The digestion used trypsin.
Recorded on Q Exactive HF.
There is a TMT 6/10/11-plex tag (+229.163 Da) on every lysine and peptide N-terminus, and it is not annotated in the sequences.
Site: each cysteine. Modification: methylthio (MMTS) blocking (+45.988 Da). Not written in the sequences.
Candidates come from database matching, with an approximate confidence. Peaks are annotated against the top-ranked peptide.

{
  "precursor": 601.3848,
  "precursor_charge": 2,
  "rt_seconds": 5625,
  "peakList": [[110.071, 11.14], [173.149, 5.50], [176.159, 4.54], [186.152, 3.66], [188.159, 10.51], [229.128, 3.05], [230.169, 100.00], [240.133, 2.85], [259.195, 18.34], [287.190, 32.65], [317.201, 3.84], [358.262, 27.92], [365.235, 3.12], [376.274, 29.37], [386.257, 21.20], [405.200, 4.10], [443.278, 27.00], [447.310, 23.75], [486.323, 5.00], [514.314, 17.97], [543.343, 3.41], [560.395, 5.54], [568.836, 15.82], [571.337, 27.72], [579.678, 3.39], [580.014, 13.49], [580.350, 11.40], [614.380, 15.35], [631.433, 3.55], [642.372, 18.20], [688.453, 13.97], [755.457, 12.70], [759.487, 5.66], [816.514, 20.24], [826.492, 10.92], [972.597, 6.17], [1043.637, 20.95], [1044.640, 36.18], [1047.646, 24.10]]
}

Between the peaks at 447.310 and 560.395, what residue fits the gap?
The residue mass of leucine or isoleucine (L/I) is 113.084, which matches the gap of 113.085.

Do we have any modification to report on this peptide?
No modifications to list.

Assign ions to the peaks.
376.274 y1 +K, 447.310 y2 +A, 560.395 y3 +I, 631.433 y4 +A, 688.453 y5 +G, 759.487 y6 +A, 816.514 y7 +G, 287.190 b1 +G, 386.257 b2 +V, 443.278 b3 +G, 514.314 b4 +A, 571.337 b5 +G, 642.372 b6 +A, 755.457 b7 +I, 826.492 b8 +A, 259.195 a1, 358.262 a2, 486.323 a4, 543.343 a5, 614.380 a6, 230.169 tag ion

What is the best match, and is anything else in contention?
1) GVGAGAIAK (confident, 99%)

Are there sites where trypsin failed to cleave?
There are none.

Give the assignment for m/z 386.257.
mz=386.257; ion=b2; description=the first 2 residues (GV), charge 1+